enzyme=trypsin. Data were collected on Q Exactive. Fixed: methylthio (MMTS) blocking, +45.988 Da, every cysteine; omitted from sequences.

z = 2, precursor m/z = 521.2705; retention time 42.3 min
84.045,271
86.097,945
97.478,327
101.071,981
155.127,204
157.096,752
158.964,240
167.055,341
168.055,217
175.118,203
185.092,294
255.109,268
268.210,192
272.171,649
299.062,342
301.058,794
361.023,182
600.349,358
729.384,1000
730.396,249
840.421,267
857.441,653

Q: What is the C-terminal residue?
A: It is arginine (R).

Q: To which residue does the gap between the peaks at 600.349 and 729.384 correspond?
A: The observed gap, 129.035, agrees with the residue mass of glutamate (E), 129.043.

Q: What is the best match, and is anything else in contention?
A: SPQENTLPR
Assignment confidence: 99%

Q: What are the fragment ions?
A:
729.38	y6
101.07	imm. Q
86.10	imm. L/I
157.10	a2
857.44	y7
272.17	y2
600.35	y5
185.09	b2
84.05	imm. E-H2O
840.42	y7-NH3
175.12	y1

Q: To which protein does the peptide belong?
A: General transcriptional corepressor CYC8 (CYC8, P14922), residues 943 to 951.

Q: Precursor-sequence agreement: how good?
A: +1.3 ppm, based on a calculated m/z of 521.2698.

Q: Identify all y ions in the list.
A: y1, y2, y5, y6 and y7.